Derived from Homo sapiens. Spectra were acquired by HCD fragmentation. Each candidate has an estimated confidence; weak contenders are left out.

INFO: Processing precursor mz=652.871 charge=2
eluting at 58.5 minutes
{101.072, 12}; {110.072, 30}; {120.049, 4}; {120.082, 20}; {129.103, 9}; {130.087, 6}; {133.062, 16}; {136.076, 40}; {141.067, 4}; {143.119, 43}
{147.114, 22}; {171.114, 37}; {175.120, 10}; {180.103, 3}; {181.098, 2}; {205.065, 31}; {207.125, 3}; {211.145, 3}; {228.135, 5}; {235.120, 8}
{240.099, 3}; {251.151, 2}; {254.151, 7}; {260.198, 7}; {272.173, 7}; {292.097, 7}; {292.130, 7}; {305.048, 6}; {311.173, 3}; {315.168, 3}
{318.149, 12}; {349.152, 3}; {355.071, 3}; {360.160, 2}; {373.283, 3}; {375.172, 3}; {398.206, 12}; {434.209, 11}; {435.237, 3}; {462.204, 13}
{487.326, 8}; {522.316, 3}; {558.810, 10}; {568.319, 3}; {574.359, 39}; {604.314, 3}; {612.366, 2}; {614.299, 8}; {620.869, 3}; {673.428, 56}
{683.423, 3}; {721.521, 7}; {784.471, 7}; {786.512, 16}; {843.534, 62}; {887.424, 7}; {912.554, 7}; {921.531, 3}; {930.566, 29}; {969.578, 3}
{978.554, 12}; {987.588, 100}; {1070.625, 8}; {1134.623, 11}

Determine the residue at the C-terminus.
K (lysine).

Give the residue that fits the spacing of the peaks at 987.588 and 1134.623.
The interval measures 147.035 and matches methionine (M) with oxidation, residue mass 147.035.

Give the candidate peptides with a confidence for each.
GLM[Oxidation]GSGIVSNLLK
Reliability: high, 99%

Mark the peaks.
147.114 y1 +K, 260.198 y2 +L, 373.283 y3 +L, 487.326 y4 +N, 574.359 y5 +S, 673.428 y6 +V, 786.512 y7 +I, 843.534 y8 +G, 930.566 y9 +S, 987.588 y10 +G, 1134.623 y11 +M[Oxidation], 171.114 b2 +GL, 318.149 b3 +M[Oxidation], 375.172 b4 +G, 462.204 b5 +S, 129.103 y1-H2O, 130.087 y1-NH3, 912.554 y9-H2O, 969.578 y10-H2O, 1070.625 y11-CH4SO, 558.810 y11-H2O^2+, 254.151 b3-CH4SO, 311.173 b4-CH4SO, 398.206 b5-CH4SO, 614.299 b7-H2O, 143.119 a2, 434.209 a5, 620.869 p-CH4SO^2+, 205.065 int. M[Oxidation]G, 228.135 int. NL, 292.097 int. M[Oxidation]GS, 315.168 int. SNL

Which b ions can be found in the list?
b2, b3, b4 and b5.

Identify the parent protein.
Cytokine-like nuclear factor N-PAC (GLYR1, Q49A26), residues 276 to 288.

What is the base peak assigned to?
Peak m/z 987.588 -> y10: the last 10 residues (GSGIVSNLLK), charge 1+.

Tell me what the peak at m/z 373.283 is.
You are looking at y3 at m/z 373.283, which corresponds to the last 3 residues (LLK), charge 1+.